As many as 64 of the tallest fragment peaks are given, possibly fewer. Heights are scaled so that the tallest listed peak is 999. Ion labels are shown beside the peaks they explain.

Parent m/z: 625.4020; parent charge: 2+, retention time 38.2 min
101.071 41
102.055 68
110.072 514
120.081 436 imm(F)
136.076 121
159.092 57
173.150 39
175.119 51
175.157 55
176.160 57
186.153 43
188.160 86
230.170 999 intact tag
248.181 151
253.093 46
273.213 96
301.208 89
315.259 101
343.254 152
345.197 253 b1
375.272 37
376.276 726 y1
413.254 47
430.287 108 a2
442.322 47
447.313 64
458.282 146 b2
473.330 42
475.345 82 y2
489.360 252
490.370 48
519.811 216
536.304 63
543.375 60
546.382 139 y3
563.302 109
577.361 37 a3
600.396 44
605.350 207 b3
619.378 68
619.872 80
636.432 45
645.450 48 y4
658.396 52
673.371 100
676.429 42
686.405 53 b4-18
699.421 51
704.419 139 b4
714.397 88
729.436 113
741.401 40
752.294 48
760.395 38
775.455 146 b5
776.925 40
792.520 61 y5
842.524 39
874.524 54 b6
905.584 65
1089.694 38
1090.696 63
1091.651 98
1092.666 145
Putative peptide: [TMT6plex]-DIFVAVK[TMT6plex]
Certainty: 99%
Monoisotopic mass: 1248.7848 Da
Bonds covered: 6 of 6
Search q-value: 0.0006
Source protein: Beta-1,3-glucosyltransferase (B3GLCT, Q6Y288)
Protein positions: 268-274
Protein's organism: Homo sapiens
Neutral mass: 1248.789 Da
Order not shown by the fragments: none

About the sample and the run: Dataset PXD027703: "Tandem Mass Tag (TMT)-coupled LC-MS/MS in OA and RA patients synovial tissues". Sample organism: Homo sapiens. Experimental condition: run type: fraction series; material: synovial tissue; mixed groups: rheumatoid arthritis pools and osteoarthritis pools; extract: high pH reversed-phase peptide fraction. Cleaved with trypsin. The instrument in this experiment was Q Exactive; ions were fragmented by HCD.